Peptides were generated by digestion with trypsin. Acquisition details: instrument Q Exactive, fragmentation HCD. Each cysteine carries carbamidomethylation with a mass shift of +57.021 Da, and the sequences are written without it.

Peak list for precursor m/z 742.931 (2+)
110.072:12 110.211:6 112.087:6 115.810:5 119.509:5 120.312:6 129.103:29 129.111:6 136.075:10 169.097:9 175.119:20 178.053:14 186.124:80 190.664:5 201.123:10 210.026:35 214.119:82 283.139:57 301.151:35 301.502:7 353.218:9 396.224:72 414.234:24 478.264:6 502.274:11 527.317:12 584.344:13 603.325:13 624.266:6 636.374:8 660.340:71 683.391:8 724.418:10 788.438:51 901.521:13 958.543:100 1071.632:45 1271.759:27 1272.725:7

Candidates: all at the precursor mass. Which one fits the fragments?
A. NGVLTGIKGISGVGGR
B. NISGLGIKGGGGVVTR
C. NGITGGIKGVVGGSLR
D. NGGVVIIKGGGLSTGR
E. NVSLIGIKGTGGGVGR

Choice E, NVSLIGIKGTGGGVGR. Matched b and y ions stand at 1 for A, 1 for B, 1 for C, 1 for D and 14 for E.

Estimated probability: 0.99
Peak identities: immonium R-NH3 = 112.087, y1 = 175.119, a2 = 186.124, internal SL = 201.123, b2 = 214.119, b3-H2O = 283.139, b3 = 301.151, b4-H2O = 396.224, b4 = 414.234, y6 = 502.274, b5 = 527.317, b6 = 584.344, y7 = 603.325, y14^2 = 636.374, y8 = 660.340, y9 = 788.438, y10 = 901.521, y11 = 958.543, y12 = 1071.632